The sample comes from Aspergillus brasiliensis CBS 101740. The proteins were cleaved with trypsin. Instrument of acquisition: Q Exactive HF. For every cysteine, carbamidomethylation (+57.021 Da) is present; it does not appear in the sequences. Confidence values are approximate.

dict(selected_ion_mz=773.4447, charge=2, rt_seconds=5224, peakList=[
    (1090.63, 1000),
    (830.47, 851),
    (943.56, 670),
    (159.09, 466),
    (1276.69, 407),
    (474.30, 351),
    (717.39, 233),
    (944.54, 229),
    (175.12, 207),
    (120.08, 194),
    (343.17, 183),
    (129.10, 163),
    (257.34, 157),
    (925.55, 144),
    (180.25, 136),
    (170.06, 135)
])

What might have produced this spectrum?
- IGVWFILQDLSVR (high, 99%)

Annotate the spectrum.
120.08 imm(F), 159.09 imm(W), 175.12 y1, 343.17 internal GVW, 474.30 y4, 717.39 y6, 830.47 y7, 925.55 y8-H2O, 943.56 y8, 1090.63 y9, 1276.69 y10